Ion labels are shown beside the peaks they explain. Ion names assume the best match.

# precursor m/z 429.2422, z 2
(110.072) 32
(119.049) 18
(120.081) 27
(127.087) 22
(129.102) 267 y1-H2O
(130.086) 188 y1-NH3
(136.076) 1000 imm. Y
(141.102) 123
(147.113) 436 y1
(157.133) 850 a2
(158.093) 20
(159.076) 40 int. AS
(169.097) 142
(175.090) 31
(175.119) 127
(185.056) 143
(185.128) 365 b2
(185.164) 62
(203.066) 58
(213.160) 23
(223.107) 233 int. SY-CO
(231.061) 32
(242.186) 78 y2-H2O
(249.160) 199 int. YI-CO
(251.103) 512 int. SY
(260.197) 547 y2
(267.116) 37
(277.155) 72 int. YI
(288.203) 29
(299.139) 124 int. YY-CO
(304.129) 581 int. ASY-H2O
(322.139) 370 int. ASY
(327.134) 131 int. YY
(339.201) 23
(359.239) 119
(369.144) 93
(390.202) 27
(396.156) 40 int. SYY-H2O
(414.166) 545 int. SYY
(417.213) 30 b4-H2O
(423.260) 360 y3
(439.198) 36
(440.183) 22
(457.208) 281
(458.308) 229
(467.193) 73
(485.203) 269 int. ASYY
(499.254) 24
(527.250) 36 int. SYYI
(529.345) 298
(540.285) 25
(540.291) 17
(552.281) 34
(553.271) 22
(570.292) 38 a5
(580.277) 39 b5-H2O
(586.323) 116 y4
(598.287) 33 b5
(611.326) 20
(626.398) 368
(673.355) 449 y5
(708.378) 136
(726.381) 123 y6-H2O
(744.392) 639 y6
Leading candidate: IASYYIK (confidence 99%)
Modified residues: none | Chemical formula: C42H64N8O11 | Precursor mass error: +0.5 ppm | Explained intensity: 76% | Bond coverage: 6 of 6 | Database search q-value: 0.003 | Residues whose order the peaks leave open: none

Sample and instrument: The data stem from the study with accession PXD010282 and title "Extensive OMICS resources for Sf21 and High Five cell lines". The study covers Spodoptera frugiperda and Trichoplusia ni. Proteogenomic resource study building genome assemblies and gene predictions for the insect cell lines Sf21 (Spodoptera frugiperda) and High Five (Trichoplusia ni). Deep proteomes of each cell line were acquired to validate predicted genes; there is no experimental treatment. Proteins were digested with trypsin. The peak lists were processed by MaxQuant, which moves fragments of known charge to their 1+ m/z.